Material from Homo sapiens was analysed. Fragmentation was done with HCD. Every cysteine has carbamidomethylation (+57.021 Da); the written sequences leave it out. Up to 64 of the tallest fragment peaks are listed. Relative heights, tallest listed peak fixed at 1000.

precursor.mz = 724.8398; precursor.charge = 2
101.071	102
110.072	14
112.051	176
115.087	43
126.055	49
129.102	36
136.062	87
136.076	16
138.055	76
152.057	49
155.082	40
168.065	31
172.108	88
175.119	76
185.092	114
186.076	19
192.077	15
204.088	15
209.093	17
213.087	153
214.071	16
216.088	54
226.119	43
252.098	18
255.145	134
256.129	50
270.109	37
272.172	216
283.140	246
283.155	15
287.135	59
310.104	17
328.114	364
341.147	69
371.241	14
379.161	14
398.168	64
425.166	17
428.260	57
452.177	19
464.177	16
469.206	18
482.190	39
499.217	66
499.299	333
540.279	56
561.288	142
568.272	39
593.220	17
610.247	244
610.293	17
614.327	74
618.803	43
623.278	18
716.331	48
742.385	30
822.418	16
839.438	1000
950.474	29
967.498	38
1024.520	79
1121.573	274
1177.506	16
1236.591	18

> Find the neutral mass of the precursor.
The expression (m/z − 1.00728) × 2 evaluates to 1447.665 Da.

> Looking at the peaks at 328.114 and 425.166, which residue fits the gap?
Measured gap 97.052 versus residue mass 97.053: a match to proline (P).

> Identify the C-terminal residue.
It is arginine (R).

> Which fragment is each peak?
101.071: Q immonium; 155.082: int PG; 175.119: y1+; 185.092: a2+; 213.087: b2+; 226.119: int QP; 255.145: y2-NH3+; 270.109: int DPG; 272.172: y2+; 283.140: int PGQ; 310.104: b3-H2O+; 328.114: b3+; 341.147: int PQD; 371.241: y3+; 398.168: int DPGQ; 425.166: b4+; 428.260: y4+; 464.177: b5-H2O+; 469.206: int QPQD; 482.190: b5+; 499.299: y5+; 561.288: y11++; 568.272: int PQDAGV; 593.220: b6-NH3+; 610.247: b6+; 610.293: y12-NH3++; 614.327: y6+; 618.803: y12++; 623.278: int PGQPQD; 716.331: precursor-NH3++; 742.385: y7+; 822.418: y8-NH3+; 839.438: y8+; 950.474: y9-NH3+; 967.498: y9+; 1024.520: y10+; 1121.573: y11+; 1177.506: b12+; 1236.591: y12+

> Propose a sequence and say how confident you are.
PDDPGQPQDAGVPR
Chance of being right: 99%

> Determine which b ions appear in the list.
b2, b3, b4, b5, b6 and b12.

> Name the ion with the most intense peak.
m/z 839.438, ion y8+, the last 8 residues (PQDAGVPR), charge 1+.